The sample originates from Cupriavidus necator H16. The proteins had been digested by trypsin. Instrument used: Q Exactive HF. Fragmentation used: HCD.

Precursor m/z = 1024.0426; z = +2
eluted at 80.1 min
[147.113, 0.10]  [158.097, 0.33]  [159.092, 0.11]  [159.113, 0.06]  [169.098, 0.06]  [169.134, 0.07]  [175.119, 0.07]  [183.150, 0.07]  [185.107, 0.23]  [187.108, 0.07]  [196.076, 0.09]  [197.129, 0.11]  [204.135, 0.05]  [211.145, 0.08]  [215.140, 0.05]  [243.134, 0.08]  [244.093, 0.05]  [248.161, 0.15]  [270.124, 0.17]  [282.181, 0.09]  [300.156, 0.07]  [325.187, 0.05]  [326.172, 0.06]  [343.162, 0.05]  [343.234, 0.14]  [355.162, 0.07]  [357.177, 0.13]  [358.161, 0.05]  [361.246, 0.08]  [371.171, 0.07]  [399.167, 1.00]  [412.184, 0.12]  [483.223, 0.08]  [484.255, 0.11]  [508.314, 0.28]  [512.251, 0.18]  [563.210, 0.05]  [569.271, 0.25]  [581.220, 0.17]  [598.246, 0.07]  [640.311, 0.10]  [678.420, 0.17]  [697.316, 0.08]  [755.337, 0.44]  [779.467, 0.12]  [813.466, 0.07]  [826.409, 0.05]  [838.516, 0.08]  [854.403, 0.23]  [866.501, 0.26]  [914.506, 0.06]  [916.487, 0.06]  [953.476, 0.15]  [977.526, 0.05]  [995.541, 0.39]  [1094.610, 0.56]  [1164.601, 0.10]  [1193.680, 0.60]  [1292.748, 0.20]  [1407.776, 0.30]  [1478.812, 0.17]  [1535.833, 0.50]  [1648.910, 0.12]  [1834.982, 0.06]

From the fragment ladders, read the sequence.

A neutral mass of 2046.071 Da follows from the precursor at m/z 1024.0426 with charge 2+.

y series, read from the C-terminus, beginning at water plus a proton (19.018):
y1 147.113: +128.095 = K
y2 248.161: +101.048 = T
y3 361.246: +113.085 = L/I
y4 508.314: +147.068 = F
y6 678.420: +170.106 = tentatively A + V, or G + L/I, order unknown
y7 779.467: +101.047 = T
y8 866.501: +87.034 = S
y9 995.541: +129.040 = E
y10 1094.610: +99.069 = V
y11 1193.680: +99.070 = V
y12 1292.748: +99.068 = V
y13 1407.776: +115.028 = D
y14 1478.812: +71.036 = A
y15 1535.833: +57.021 = G
y16 1648.910: +113.077 = L/I
y? 1834.982: +186.072 = tentatively W, or A + D, or E + G, order unknown
From the last y ion up to MH+: 212.10 = tentatively D + P, order unknown

b series (read from the N-terminus; start 1.007, a proton):
b? 270.124: +269.117 = a stretch of undetermined residues
b? 399.167: +129.043 = E
b? 512.251: +113.084 = L/I
b? 569.271: +57.020 = G
b? 640.311: +71.040 = A
b? 755.337: +115.026 = D
b? 854.403: +99.066 = V
b? 953.476: +99.073 = V

The complement of y 1834.982 lies 57.02 from b 270.124: G

These steps get as far as <gap 212.10>GELGADVVVEST<gap 170.106>FLTK, leaving the gaps open. I and L are not distinguished.

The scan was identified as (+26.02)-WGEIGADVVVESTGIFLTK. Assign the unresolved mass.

(+26.02)-W weighs 212.095, for the gap of 212.10.
GI weighs 170.106, for the gap of 170.106.
The peptide's calculated mass is 2046.067 Da.

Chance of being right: 90%
Fragment assignments:
147.113  y1
248.161  y2
361.246  y3
508.314  y4
678.420  y6
779.467  y7
866.501  y8
995.541  y9
1094.610  y10
1193.680  y11
1292.748  y12
1407.776  y13
1478.812  y14
1535.833  y15
1648.910  y16
1834.982  y18
270.124  b2
399.167  b3
512.251  b4
569.271  b5
640.311  b6
755.337  b7
854.403  b8
953.476  b9
343.234  y3-H2O
977.526  y9-H2O
185.107  a1
371.171  a3
484.255  a4
826.409  a8
197.129  internal LT-H2O
215.140  internal LT
243.134  internal EI
244.093  internal GAD
300.156  internal GEI
343.162  internal GADV
357.177  internal GEIG
159.092  imm W